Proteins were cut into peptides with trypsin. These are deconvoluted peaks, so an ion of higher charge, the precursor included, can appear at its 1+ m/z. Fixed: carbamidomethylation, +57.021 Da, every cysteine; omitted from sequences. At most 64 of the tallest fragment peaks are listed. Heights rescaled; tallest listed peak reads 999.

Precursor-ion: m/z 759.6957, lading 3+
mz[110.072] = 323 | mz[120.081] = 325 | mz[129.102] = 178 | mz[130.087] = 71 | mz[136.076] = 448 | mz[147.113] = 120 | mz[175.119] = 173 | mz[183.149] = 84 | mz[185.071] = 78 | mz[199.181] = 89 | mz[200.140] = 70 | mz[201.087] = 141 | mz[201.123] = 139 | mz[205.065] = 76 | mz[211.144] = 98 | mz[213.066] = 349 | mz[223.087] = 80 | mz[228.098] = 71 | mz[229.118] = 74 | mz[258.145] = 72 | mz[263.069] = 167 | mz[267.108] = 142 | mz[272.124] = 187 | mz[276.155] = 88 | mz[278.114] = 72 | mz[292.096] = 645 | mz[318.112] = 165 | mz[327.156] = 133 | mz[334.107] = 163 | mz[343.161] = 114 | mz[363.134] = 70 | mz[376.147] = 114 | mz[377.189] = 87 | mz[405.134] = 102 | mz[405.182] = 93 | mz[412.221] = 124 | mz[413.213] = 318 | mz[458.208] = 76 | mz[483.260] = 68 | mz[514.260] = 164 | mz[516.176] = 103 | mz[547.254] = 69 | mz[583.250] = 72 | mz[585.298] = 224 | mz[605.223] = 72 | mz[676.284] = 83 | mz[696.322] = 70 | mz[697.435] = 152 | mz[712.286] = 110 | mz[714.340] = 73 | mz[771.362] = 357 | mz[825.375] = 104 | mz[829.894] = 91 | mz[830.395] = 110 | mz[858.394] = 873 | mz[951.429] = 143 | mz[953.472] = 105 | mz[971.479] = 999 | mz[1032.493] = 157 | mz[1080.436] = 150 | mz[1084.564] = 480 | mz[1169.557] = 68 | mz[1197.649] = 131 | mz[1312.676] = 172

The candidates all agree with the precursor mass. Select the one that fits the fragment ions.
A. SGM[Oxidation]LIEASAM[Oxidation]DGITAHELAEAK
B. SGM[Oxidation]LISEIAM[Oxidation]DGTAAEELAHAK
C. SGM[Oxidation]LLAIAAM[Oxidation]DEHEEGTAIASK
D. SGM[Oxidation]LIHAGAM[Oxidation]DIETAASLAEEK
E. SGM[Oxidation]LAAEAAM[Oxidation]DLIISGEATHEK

SGM[Oxidation]LAAEAAM[Oxidation]DLIISGEATHEK, choice E. A count of matched b and y ions gives 3 for A, 3 for B, 3 for C, 4 for D and 16 for E.

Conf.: 99%
Peak identities: {"971.479": "y9+", "858.394": "y8+", "292.096": "b3+", "1084.564": "y10+", "771.362": "y7+", "110.072": "immonium H", "413.213": "y3+", "585.298": "y5+", "272.124": "internal AAE", "129.102": "y1-H2O+", "1312.676": "y12+", "263.069": "internal M[Oxidation]D", "514.260": "y4+", "334.107": "internal AM[Oxidation]D", "1080.436": "b11+", "267.108": "internal HE", "201.087": "internal AE", "201.123": "internal IS", "1197.649": "y11+", "412.221": "b5-CH4SO+", "147.113": "y1+", "343.161": "internal AAEA", "953.472": "y9-H2O+", "405.182": "b4+", "276.155": "y2+", "205.065": "internal GM[Oxidation]", "458.208": "b5-H2O+", "229.118": "internal DL", "714.340": "y6+", "258.145": "y2-H2O+", "228.098": "b3-CH4SO+", "130.087": "y1-NH3+", "696.322": "y6-H2O+", "547.254": "b6+", "483.260": "b6-CH4SO+"}